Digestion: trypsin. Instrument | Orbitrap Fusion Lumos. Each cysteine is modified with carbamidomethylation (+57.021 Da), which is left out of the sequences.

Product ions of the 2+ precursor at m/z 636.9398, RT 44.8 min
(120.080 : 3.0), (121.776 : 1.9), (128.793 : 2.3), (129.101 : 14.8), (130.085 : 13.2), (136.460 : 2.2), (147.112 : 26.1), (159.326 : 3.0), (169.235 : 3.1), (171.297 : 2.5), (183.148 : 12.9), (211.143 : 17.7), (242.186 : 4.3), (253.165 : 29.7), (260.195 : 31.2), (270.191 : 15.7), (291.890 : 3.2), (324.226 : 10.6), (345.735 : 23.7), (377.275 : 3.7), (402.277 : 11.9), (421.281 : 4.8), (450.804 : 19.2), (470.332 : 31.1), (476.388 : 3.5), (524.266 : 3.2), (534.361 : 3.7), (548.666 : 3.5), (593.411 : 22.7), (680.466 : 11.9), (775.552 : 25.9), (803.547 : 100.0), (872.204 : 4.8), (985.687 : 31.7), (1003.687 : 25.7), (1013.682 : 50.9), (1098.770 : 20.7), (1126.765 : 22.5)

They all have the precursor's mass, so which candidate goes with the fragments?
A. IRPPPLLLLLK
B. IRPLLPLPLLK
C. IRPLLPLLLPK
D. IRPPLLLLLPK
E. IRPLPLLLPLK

Candidate B, IRPLLPLPLLK.

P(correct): 99%
Fragment matches: 803.547 b7; 1013.682 b9; 985.687 a9; 260.195 y2; 470.332 y4; 253.165 b2-NH3; 147.112 y1; 775.552 a7; 1003.687 y9; 345.735 b6 2+; 593.411 b5; 1126.765 b10; 1098.770 a10; 450.804 b8 2+; 211.143 internal PL; 270.191 b2; 129.101 y1-H2O; 130.085 y1-NH3; 183.148 internal PL-CO; 402.277 b7 2+; 680.466 y6; 324.226 internal PLL; 421.281 internal PLLP; 242.186 y2-H2O; 534.361 internal PLLPL